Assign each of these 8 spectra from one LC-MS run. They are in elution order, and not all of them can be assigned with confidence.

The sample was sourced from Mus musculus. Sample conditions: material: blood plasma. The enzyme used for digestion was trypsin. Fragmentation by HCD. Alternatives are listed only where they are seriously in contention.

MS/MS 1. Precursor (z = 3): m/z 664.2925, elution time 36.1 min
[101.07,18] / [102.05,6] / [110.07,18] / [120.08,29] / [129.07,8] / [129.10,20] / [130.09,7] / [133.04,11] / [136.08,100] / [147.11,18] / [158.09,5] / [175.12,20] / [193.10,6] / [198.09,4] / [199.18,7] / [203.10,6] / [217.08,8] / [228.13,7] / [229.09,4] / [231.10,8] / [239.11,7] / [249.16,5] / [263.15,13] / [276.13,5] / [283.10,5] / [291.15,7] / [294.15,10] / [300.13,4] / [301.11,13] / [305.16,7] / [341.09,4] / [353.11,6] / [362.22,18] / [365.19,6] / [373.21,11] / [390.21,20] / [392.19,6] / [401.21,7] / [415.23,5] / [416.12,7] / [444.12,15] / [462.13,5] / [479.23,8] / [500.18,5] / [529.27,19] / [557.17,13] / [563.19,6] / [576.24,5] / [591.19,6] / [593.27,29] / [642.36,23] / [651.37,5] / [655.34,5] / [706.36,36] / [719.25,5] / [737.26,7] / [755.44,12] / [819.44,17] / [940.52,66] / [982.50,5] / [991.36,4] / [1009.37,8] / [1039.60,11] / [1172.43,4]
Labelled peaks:
ion	m/z
Imm-Y	136.08
y6	706.36
y5	593.27
Imm-F	120.08
y6-64	642.36
y1-18	129.10
y5-64	529.27
Imm-Q	101.07
y1	147.11
y7	819.44
b4-18	444.12
y7-64	755.44
Imm-C(cam)	133.04
y2	294.15
b9	1009.37
a2	217.08
y4	479.23
y1-17	130.09
LN internal	228.13
b6	737.26
b5-18	591.19
a1	102.05
y3	365.19
FQ internal	276.13
y4-64	415.23
b6-18	719.25
y5-17	576.24
y8	982.50
b4	462.13
b10	1172.43
NNA internal	300.13
NN internal	229.09
b9-18	991.36
Proposed sequence: EN[+0.9840]GC[+57.0215]FQQSGYLLNNAM[+15.9949]K
Confidence in the match: very strong
Other possibilities: none close
Precursor error: -0.2 ppm; Backbone bonds with an ion: 10 of 16; Neutral mass: 1989.856 Da

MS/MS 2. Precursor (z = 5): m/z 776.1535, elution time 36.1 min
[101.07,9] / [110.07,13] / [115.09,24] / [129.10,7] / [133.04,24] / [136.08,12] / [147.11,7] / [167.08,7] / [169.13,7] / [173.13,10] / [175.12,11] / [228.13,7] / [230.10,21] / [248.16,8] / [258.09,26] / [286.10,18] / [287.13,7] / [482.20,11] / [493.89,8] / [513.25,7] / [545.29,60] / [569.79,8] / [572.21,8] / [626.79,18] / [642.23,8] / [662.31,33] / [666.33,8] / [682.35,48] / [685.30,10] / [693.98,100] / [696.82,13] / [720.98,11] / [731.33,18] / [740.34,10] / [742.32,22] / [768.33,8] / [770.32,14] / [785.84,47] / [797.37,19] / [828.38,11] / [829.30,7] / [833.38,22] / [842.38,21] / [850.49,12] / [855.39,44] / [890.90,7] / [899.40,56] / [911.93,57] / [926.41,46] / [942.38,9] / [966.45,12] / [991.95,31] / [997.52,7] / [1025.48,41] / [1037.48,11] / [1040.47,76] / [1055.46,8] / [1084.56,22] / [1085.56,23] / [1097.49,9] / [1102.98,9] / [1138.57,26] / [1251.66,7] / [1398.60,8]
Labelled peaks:
ion	m/z
y18^3	693.98
y18^2	1040.47
y4	545.29
y16^2	911.93
b17^2	899.40
y5	682.35
b15^2	785.84
y7	926.41
y15^2	855.39
y8	1025.48
b13^2	662.31
y17^2	991.95
PC[+57.0215] internal	258.09
y9	1138.57
Imm-C(cam)	133.04
b14^2	742.32
b16-18^2	833.38
b16^2	842.38
PC[+57.0215]-28 internal	230.10
y6	797.37
b12^2	626.79
b7	770.32
Imm-H	110.07
b9	966.45
b5	482.20
y1	175.12
b10	1037.48
y19^2	1097.49
Imm-Q	101.07
y9^2	569.79
b6	642.23
y8^2	513.25
y10	1251.66
ASQ internal	287.13
IN internal	228.13
b17-17^2	890.90
Proposed sequence: GSEAHC[+57.0215]KPVASQAC[+57.0215]SINPC[+57.0215]LN[-17.0265]GGSC[+57.0215]LLVEDHPLC[+57.0215]R
Confidence in the match: moderate
Other possibilities: none close
Neutral mass: 3875.731 Da

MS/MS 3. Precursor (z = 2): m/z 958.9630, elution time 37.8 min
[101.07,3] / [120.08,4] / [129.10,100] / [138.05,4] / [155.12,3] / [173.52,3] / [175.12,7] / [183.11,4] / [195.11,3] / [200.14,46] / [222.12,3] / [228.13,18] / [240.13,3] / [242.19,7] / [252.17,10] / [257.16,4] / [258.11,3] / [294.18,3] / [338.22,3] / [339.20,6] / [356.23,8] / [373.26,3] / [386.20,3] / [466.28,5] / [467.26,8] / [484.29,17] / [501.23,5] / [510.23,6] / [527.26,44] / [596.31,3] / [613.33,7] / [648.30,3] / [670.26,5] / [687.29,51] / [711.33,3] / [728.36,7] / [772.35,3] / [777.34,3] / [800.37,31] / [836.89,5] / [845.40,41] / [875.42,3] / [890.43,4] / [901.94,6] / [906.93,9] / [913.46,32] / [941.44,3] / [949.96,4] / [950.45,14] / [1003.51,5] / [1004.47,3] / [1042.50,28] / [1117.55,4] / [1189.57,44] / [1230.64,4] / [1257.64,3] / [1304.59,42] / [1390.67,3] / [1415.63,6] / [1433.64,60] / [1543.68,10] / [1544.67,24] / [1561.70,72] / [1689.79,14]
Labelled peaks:
ion	m/z
y13	1561.70
y12	1433.64
y6	687.29
a2	200.14
y5	527.26
y10	1189.57
y11	1304.59
y14^2	845.40
y8	913.46
y7	800.37
y9	1042.50
y13-17	1544.67
b2	228.13
b4	484.29
y14	1689.79
prec-17^2	950.45
y13-18	1543.68
b3	356.23
b4-17	467.26
b5	613.33
LK internal	242.19
y1	175.12
b6	728.36
b3-17	339.20
y12-18	1415.63
y5-17	510.23
y15^2	901.94
b4-18	466.28
y6-17	670.26
KQED internal	501.23
y14-17^2	836.89
KQ internal	257.16
b10	1230.64
Imm-F	120.08
prec-18^2	949.96
b9	1117.55
b6-17	711.33
y13-18^2	772.35
b3-18	338.22
b8	1004.47
KQE internal	386.20
b11	1390.67
b5-17	596.31
QE internal	258.11
b7	875.42
Imm-Q	101.07
Proposed sequence: NLKQEDFELLC[+57.0215]PD[-18.0106]GTR
Confidence in the match: weak
Other possibilities: NLKQEDFELLC[+57.0215]PDGT[-18.0106]R (very weak)
The site of the modification is ambiguous.
Neutral mass: 1915.911 Da

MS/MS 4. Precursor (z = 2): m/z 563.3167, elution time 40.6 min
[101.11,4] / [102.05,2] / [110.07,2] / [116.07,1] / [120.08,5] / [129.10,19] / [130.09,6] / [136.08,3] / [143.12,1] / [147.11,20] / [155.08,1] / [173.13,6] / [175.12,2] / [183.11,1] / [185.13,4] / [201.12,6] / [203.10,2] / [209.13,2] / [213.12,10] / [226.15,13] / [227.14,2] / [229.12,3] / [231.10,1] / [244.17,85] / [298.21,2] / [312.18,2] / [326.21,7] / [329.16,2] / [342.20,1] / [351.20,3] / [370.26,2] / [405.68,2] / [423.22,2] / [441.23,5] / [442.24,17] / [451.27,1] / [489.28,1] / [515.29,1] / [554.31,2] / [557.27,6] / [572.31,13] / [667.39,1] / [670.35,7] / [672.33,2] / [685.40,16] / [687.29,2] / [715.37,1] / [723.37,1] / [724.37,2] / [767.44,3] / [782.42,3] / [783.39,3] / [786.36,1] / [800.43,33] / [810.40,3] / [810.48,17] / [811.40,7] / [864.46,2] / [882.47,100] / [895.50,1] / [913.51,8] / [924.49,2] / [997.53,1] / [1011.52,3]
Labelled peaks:
ion	m/z
b8	882.47
y2	244.17
y7	800.43
y1	147.11
y1-18	129.10
DIGR internal	442.24
y6	685.40
y2-18	226.15
y5	572.31
b2	213.12
y8	913.51
b3	326.21
y1-17	130.09
LD-28 internal	201.12
b4	441.23
a2	185.13
Imm-K	101.11
LD internal	229.12
b7	767.44
y7-18	782.42
y7-17	783.39
b8-18	864.46
a3	298.21
y2-17	227.14
GRD internal	329.16
b4-18	423.22
LLD internal	342.20
y6-18	667.39
y8-18	895.50
y4	515.29
Proposed sequence: [+27.9949]-ALLDIGRDPK
Confidence in the match: strong
Other possibilities: none close
Precursor error: -0.1 ppm; Backbone bonds with an ion: 8 of 9; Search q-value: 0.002; Neutral mass: 1124.619 Da

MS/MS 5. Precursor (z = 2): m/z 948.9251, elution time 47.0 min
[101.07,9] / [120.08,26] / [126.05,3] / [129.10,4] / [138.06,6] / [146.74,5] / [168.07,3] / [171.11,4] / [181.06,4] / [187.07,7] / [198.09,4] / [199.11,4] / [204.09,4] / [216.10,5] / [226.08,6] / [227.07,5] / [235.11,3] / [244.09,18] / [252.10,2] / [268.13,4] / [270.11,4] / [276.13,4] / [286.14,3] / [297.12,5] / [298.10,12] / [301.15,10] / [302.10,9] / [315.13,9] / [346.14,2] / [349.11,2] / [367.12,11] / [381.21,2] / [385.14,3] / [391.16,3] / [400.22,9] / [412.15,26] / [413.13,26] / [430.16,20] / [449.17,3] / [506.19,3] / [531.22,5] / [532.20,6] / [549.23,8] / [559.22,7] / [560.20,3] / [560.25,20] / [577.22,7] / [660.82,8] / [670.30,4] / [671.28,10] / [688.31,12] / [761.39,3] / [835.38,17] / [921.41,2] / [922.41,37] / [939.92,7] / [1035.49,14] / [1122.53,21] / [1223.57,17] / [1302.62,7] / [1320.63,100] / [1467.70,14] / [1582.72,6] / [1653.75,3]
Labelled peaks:
ion	m/z
y12	1320.63
y8	922.41
b4-17	413.13
b4-18	412.15
Imm-F	120.08
y10	1122.53
y5	560.25
b4	430.16
b2	244.09
y11	1223.57
y7	835.38
y9	1035.49
y13	1467.70
y6	688.31
b3-17	298.10
y3	301.15
y6-17	671.28
DAD internal	302.10
a1	101.07
b3	315.13
y4	400.22
y12^2	660.82
a5	549.23
prec-18^2	939.92
b5	577.22
b5-18	559.22
y12-18	1302.62
DA internal	187.07
y14	1582.72
b2-18	226.08
b2-17	227.07
b3-18	297.12
a2	216.10
FQ internal	276.13
y1-18	129.10
PT-28 internal	171.11
PT internal	199.11
PTS-18 internal	268.13
y15	1653.75
b5-17	560.20
SF internal	235.11
DADF internal	449.17
PTS internal	286.14
Proposed sequence: QDADFPTSLSFQC[+57.0215]VN[-17.0265]GK
Confidence in the match: moderate
Other possibilities: none close
Neutral mass: 1895.836 Da

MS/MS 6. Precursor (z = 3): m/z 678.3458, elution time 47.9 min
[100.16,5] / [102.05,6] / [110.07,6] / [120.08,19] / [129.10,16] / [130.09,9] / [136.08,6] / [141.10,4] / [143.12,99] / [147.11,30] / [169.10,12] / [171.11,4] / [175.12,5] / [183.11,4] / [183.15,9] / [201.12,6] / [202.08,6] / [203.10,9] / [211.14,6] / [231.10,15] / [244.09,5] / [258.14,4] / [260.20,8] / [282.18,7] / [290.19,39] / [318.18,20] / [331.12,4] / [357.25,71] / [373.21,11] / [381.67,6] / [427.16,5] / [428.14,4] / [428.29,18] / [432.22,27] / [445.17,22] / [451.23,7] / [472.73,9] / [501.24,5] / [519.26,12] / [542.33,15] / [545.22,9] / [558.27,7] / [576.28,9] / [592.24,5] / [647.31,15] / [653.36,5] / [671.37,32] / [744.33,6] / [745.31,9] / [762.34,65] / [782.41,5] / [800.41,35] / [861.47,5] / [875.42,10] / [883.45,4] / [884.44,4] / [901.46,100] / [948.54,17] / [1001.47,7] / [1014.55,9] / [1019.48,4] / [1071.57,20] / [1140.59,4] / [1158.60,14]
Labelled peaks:
ion	m/z
y8	901.46
a1	143.12
y3	357.25
b7	762.34
a2	290.19
y7	800.41
y6	671.37
y1	147.11
b3	432.22
b2	318.18
y10	1071.57
Imm-F	120.08
y4	428.29
y1-18	129.10
y5	542.33
TE internal	231.10
b6	647.31
y11	1158.60
b4	519.26
AP internal	169.10
b8	875.42
TE-28 internal	203.10
PL-28 internal	183.15
b7-17	745.31
y9	1014.55
b5	576.28
y1-17	130.09
y2	260.20
APL internal	282.18
b10-18	1001.47
y8^2	451.23
b5-18	558.27
PL internal	211.14
NS internal	202.08
Imm-E	102.05
b7-18	744.33
LS internal	201.12
EN internal	244.09
y6-18	653.36
y7-18	782.41
LS-18 internal	183.11
b1	171.11
SGAD internal	331.12
LSG internal	258.14
y8-17	884.44
y8-18	883.45
AP-28 internal	141.10
y11-18	1140.59
b10	1019.48
Proposed sequence: [+57.0215]-IFNSGADLSGITEENAPLK
Confidence in the match: strong
Other possibilities: none close
Precursor error: +2.1 ppm; Backbone bonds with an ion: 18 of 18; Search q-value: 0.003; Neutral mass: 2032.016 Da

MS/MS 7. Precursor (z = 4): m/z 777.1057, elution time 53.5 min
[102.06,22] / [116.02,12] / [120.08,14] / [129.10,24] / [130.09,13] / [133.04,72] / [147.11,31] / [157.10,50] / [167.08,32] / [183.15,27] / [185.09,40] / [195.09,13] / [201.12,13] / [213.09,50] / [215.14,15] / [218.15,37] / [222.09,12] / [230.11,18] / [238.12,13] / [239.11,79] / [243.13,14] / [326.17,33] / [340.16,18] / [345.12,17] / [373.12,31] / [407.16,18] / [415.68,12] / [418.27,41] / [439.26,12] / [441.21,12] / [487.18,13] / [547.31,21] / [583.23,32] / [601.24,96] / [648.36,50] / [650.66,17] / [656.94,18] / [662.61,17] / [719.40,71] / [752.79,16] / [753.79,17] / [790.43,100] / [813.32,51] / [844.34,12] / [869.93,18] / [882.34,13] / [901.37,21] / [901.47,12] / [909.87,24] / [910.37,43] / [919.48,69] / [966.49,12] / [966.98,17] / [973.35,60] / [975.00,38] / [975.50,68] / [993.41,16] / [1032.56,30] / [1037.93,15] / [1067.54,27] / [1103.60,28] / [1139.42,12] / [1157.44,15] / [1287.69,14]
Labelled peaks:
ion	m/z
y8	790.43
b5	601.24
b2	239.11
Imm-C(cam)	133.04
y7	719.40
y9	919.48
y19^2 13C	975.50
b8	973.35
b7	813.32
PS-28 internal	157.10
PD internal	213.09
y6	648.36
b16^2 13C	910.37
y4	418.27
PS internal	185.09
y19^2	975.00
y2	218.15
PS-18 internal	167.08
b5-18	583.23
C[+57.0215]PD internal	373.12
y1	147.11
y10	1032.56
y11	1103.60
b16^2	909.87
y1-18	129.10
Imm-E	102.06
y5	547.31
b16-17^2	901.37
b3	340.16
y17^2	869.93
b7^2	407.16
C[+57.0215]PS internal	345.12
y19-17^2 13C	966.98
b18-17^2	993.41
b13^2	752.79
b10	1157.44
LE-28 internal	215.14
LE internal	243.13
y13	1287.69
b8^2	487.18
y1-17	130.09
y2-17	201.12
b4	441.21
y9-18	901.47
b10-18	1139.42
y19-17^2	966.49
Proposed sequence: THTTC[+57.0215]PDC[+57.0215]PSPIDLSNPSALEAATESLAK plus a sodium ion in place of a proton (+21.982 Da), site not determined
Confidence in the match: strong
Other possibilities: none close
Neutral mass: 3104.394 Da

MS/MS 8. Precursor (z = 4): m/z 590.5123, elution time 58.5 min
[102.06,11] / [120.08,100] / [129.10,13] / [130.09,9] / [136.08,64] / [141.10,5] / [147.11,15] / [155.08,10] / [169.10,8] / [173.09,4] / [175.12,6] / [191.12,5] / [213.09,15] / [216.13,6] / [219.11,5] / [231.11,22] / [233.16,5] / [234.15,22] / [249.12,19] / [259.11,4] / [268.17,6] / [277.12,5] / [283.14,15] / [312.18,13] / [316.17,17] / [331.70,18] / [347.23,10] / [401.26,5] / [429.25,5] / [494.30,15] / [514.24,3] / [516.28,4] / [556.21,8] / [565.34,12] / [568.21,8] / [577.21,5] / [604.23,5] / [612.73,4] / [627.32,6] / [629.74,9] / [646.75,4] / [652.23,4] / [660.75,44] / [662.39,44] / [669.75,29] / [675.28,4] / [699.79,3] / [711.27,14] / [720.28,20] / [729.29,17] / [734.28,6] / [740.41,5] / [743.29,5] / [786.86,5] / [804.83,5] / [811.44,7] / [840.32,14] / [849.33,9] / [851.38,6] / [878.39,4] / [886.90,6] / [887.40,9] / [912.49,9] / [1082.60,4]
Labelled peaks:
ion	m/z
Imm-F	120.08
Imm-Y	136.08
y6	662.39
y2	234.15
a2	249.12
y6^2	331.70
PAF internal	316.17
y1	147.11
y4	494.30
PD internal	213.09
y1-18	129.10
y5	565.34
a1	102.06
y3	347.23
y16^2 13C	887.40
y1-17	130.09
PA internal	169.10
y16^2	886.90
y15^2	851.38
y2-18	216.13
PA-28 internal	141.10
FA-28 internal	191.12
b2	277.12
FA internal	219.11
y14^2	786.86
PAFI internal	429.25
b2-18	259.11
PAFIS internal	516.28
Proposed sequence: EFYFAEAQEANFPDPAFISK, carrying a calcium ion in place of two protons (+37.947 Da) at an undetermined site
Confidence in the match: strong
Other possibilities: none close
Neutral mass: 2358.020 Da